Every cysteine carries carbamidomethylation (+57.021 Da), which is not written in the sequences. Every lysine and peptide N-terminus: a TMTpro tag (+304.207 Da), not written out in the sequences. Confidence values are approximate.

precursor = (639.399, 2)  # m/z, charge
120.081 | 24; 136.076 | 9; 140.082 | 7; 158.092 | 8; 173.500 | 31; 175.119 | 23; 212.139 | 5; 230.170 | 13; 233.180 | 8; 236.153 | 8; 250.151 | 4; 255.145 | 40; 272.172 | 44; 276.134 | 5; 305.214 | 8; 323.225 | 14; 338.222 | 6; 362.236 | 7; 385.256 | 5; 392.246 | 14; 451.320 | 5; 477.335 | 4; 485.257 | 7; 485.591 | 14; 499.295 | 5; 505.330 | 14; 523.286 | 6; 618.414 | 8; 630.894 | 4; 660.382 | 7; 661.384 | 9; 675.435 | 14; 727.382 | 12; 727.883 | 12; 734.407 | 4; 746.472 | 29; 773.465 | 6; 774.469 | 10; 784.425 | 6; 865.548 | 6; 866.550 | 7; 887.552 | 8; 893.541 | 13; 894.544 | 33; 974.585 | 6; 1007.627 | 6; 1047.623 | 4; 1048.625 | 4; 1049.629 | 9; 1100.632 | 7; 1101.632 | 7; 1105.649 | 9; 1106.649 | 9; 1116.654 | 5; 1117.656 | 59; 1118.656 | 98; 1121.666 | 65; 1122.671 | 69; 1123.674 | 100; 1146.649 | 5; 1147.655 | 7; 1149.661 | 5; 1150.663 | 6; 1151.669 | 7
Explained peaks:
* 175.119 = y1+ +R
* 272.172 = y2+ +P
* 385.256 = y3+ +I
* 660.382 = y6+ +GAF
* 773.465 = y7+ +L
* 392.246 = b1+ +S
* 505.330 = b2+ +L
* 618.414 = b3+ +L
* 675.435 = b4+ +G
* 746.472 = b5+ +A
* 893.541 = b6+ +F
* 158.092 = y1-NH3+
* 255.145 = y2-NH3+
* 477.335 = a2+
* 865.548 = a6+
* 276.134 = internal GAF
* 120.081 = Imm-F
* 305.214 = tag ion
Peptide: SLLGAFIPR
Confidence in the match: 99%
Not ruled out: none
Elemental formula: C54[13C]7H101N13[15N]2O14
Intensity explained: 27%
Cleavages seen: 8 of 8
Stretches of unproven order: none

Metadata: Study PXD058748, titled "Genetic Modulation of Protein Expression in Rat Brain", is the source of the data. Taxonomy: Rattus norvegicus. Sample conditions: material: whole brain. Digest: trypsin. The measurements used Orbitrap Fusion as the mass spectrometer and HCD for fragmentation.